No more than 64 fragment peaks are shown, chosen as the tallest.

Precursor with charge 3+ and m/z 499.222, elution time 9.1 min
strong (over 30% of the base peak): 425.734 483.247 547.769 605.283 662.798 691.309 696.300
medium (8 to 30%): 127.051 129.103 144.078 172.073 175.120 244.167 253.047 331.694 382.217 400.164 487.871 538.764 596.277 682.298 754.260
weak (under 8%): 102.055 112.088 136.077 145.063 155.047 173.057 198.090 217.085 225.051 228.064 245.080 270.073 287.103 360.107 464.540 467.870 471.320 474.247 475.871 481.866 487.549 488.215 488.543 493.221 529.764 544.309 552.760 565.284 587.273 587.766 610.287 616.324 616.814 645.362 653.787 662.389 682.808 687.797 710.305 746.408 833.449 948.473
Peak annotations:
y1 +R 175.120
y5²⁺ 331.694
y6²⁺ +T 382.217
y7²⁺ +S 425.734
y8²⁺ +D 483.247
y9²⁺ +E 547.769
y10²⁺ +D 605.283
y11²⁺ +D 662.798
y12²⁺ +G 691.309
b2 +NG 172.073
b3 +D 287.103
y4-NH3 544.309
y6-NH3 746.408
y8-H2O²⁺ 474.247
y9-H2O²⁺ 538.764
y10-H2O²⁺ 596.277
y11-H2O²⁺ 653.787
y12-H2O²⁺ 682.298
b2-NH3 155.047
b3-NH3 270.073
a2 144.078
precursor-H2O³⁺ 493.221
internal GD-CO 145.063
internal GD 173.057
internal DE-CO 217.085
internal DE 245.080
internal DDE 360.107
imm E 102.055
imm R-NH3 112.088
Assignment: NGDDEDSTTMVRR
Assignment confidence: 0.99
Bond coverage: 9 of 12
Observed mass: 1494.644 Da
Peptide ends: one end was not made by the enzyme

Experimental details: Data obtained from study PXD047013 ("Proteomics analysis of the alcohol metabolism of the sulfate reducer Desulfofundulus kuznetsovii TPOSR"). This one is from Desulfofundulus sp. TPOSR. The sample: strain: TPOSR (DSM 110707); genome: GCF_011393055.1; material: cells; time: mid-exponential phase. Cleaved with trypsin. Instrument used: Orbitrap Exploris 480. Fragmentation used: HCD.